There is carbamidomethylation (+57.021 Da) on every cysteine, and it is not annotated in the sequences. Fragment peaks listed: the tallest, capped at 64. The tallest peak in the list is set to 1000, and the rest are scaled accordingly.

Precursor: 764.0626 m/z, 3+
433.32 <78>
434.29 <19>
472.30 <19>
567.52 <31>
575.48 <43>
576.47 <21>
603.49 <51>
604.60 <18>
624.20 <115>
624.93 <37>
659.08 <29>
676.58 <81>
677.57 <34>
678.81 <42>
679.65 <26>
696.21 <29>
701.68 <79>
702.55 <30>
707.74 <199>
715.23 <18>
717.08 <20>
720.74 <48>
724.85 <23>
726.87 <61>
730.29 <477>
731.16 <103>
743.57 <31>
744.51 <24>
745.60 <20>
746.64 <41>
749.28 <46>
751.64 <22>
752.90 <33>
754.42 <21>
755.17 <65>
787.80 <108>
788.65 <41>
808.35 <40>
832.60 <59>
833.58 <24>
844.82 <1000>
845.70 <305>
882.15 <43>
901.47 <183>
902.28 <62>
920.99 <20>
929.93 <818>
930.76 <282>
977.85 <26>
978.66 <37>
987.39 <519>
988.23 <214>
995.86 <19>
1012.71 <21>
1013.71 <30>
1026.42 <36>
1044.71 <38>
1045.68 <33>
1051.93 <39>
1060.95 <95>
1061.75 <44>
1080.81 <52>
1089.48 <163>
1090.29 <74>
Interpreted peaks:
* 433.32 = b4
* 434.29 = b4 iso1
* 567.52 = y10++
* 603.49 = b6
* 604.60 = b6 iso1
* 624.20 = y11++
* 676.58 = y6
* 677.57 = y6 iso1
* 707.74 = y19+++
* 730.29 = y13++
* 787.80 = y14++
* 832.60 = b8
* 833.58 = b8 iso1
* 844.82 = y15++
* 901.47 = y16++
* 929.93 = y17++
* 987.39 = y18++
* 1044.71 = b10
* 1060.95 = y19++
* 1089.48 = y20++
Peptide: LGFDGINDPDIVSRDPVVSFK, probability 99%
PTMs: none | Chemical formula: C103H160N26O33 | Monoisotopic mass: 2289.1641 Da | Precursor error: +0.8 ppm | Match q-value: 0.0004 | Precursor neutral mass: 2289.166 Da

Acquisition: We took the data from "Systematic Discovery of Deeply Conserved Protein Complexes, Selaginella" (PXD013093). Sample source (organism): Selaginella moellendorffii. Sample details: run type: fraction series; material: green tissue; extract: native protein extract, size exclusion chromatography; fraction: SEC fraction 33. Protease used: trypsin. The data come from Orbitrap Fusion Lumos. MS2 resolution: low (0.5 m/z tolerance).